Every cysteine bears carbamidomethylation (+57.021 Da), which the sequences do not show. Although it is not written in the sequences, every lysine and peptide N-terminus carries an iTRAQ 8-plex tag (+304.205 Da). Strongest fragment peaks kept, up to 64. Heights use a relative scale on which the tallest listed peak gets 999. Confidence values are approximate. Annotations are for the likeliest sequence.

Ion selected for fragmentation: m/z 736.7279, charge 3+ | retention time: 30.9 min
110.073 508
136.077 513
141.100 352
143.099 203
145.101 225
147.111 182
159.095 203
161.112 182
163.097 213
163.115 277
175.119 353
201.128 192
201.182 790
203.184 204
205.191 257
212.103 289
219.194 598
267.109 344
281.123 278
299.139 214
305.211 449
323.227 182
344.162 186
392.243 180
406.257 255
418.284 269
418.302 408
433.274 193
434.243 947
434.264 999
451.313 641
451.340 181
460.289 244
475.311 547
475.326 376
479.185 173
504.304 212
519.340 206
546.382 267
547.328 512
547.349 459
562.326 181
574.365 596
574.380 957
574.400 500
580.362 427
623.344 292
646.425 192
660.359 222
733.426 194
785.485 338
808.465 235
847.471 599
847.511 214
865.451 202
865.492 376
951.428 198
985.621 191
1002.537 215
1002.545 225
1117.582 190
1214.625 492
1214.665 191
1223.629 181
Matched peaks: 175.119 is y1; 460.289 is y4; 623.344 is y5; 865.492 is y7; 1002.537 is y8; 1117.582 is y9; 1214.625 is y10; 547.349 is b2; 733.426 is b4; 847.471 is b5; 406.257 is a1; 519.340 is a2; 110.073 is imm. H; 136.077 is imm. Y; 305.211 is tag ion
Proposed peptide: EIVSNFPDHEIYATLR
Confidence: fairly high
Chemical formula: C93[13C]7H154N25[15N]O30
Calculated monoisotopic mass: 2207.1529 Da
Error: +4.0 ppm
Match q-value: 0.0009
Order not shown by the fragments: E1-I2, V3-S4, E10-I11, A13-L15

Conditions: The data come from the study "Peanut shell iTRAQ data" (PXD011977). The sample was prepared from Arachis hypogaea. Sample conditions: run type: fraction series; material: shell; extract: high-pH reversed-phase peptide fraction; itraq channels: mixed treatment conditions. Protease used: trypsin. Spectra were acquired on TripleTOF 5600.